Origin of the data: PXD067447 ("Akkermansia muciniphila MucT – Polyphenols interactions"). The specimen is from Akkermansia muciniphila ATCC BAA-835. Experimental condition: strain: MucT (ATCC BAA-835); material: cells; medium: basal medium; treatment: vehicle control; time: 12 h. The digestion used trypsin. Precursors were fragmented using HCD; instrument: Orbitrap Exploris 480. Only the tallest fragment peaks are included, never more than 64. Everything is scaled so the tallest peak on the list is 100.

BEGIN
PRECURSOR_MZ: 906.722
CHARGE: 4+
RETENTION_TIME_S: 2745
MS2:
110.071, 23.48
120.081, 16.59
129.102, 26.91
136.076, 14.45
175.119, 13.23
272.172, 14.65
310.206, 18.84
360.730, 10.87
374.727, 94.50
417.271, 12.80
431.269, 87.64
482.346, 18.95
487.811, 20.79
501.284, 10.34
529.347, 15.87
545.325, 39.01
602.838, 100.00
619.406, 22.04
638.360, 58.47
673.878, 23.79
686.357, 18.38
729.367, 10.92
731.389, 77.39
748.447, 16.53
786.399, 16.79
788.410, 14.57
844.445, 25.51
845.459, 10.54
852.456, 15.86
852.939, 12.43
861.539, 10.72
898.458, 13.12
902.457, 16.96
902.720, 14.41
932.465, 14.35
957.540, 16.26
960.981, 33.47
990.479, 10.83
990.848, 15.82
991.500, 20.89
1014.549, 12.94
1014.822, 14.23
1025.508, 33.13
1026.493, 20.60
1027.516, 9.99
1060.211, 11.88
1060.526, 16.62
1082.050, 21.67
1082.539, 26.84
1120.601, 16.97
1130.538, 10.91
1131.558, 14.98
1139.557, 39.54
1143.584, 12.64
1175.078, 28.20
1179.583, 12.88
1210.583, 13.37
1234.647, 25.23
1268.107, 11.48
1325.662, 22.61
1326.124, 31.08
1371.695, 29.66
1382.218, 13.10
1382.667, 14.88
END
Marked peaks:
y1+: 175.119
y4+: 529.347
y7+: 844.445
y8+: 957.540
y9+: 1120.601
y10+: 1234.647
y11+: 1371.695
y11++: 686.357
y16++: 960.981
y17++: 1025.508
y18++: 1082.050
y19++: 1139.557
y20++: 1175.078
y21++: 1210.583
y22++: 1268.107
b4+: 482.346
b5+: 619.406
b5++: 310.206
b6+: 748.447
b6++: 374.727
b7+: 861.539
b7++: 431.269
b8++: 487.811
b9++: 545.325
b10++: 602.838
b11++: 638.360
b12++: 673.878
b13++: 731.389
b15++: 852.456
y19-H2O++: 1130.538
b2-NH3++: 120.081
b23-NH3++: 1325.662
precursor-NH3++++: 902.457
imm. H: 110.071
imm. Y: 136.076
Peptide call: RVILHELLDDAADLESFDTVHNYIAEDQIIR (confidence 0.90)
Modified residues: none
Matched intensity: 70%
Bonds covered: 19 of 30
Protein match: 3'-phosphate/5'-hydroxy nucleic acid ligase (Amuc_0909, B2UQK6)
Position in protein: 228-258